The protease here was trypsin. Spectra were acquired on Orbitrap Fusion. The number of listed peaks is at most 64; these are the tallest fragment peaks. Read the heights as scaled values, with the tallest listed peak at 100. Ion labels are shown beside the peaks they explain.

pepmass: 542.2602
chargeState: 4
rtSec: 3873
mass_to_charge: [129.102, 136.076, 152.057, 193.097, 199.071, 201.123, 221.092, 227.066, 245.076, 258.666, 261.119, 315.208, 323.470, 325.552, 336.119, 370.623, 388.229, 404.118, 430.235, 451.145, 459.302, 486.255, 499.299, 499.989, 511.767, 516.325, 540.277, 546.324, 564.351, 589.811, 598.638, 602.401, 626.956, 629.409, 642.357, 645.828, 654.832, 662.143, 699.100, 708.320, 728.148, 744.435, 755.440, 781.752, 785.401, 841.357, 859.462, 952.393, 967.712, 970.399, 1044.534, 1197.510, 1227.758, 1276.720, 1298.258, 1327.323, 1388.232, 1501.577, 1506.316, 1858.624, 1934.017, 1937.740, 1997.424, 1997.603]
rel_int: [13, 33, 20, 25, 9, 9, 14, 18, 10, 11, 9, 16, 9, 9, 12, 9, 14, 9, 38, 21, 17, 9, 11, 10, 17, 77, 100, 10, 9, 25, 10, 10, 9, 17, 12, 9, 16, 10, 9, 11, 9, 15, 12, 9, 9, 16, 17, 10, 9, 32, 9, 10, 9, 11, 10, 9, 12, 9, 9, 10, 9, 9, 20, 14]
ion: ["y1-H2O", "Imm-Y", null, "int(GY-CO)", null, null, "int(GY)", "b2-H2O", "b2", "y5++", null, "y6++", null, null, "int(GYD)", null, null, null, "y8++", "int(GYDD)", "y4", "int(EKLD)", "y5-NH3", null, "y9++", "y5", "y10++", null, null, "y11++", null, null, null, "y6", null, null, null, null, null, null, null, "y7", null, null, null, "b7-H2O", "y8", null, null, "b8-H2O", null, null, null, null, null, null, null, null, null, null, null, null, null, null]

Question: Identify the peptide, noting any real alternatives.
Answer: EDEEKLDEVGYDDIGGVRK
Assignment confidence: 99%

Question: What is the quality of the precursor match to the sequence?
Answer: The theoretical m/z is 542.2604, which gives an error of -0.3 ppm.